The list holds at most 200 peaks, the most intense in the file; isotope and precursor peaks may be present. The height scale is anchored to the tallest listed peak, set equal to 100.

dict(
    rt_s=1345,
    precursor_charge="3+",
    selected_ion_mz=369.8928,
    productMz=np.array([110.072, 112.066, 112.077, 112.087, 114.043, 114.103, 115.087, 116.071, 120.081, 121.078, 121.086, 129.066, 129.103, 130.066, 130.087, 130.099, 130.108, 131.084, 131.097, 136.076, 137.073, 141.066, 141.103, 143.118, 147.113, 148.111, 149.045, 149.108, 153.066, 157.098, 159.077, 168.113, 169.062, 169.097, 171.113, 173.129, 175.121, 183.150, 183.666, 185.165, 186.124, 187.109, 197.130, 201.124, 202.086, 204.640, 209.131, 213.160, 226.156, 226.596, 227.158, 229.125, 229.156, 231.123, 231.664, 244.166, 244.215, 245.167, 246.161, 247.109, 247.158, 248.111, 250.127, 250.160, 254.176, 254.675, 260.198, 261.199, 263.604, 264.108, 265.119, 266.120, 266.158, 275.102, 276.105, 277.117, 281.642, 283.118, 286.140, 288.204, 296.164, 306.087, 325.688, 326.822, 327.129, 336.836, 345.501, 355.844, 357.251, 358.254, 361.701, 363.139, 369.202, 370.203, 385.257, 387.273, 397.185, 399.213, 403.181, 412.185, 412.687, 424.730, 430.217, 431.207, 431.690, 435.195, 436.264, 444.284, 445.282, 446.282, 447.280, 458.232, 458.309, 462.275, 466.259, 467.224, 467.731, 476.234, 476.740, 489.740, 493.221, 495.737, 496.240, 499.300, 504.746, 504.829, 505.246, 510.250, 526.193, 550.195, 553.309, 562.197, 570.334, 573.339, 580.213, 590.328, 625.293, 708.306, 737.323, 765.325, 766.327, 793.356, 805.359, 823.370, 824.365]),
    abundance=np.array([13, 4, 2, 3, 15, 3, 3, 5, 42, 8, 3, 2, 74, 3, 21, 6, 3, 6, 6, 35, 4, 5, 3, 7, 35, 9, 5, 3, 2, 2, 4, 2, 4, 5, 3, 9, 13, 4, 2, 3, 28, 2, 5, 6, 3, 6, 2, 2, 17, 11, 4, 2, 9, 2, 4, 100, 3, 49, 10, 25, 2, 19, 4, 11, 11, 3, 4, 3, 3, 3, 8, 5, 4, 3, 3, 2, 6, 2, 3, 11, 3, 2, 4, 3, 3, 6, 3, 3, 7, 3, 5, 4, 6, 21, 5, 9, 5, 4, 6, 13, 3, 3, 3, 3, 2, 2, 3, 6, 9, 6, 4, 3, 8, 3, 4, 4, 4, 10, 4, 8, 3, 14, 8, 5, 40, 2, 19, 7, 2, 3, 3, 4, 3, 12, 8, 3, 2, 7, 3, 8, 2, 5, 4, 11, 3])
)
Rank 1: KHGLVDAVIR, high
Molecular formula: C49H86N16O13; Matched intensity: 7%; Backbone bonds with an ion: 7 of 9; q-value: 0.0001; Residues the ladder does not order: K1-H2, G3-L4
Peak annotations:
ion	m/z
y1	175.121
immonium H	110.072
y5	573.339
y2	288.204
y3	387.273
y4	458.309
b2	266.158
b6++	325.688
b4	436.264
immonium R-NH3	112.087

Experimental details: Organism: Arabidopsis thaliana. The sample was digested using trypsin. These are HCD spectra acquired on Orbitrap Exploris 240.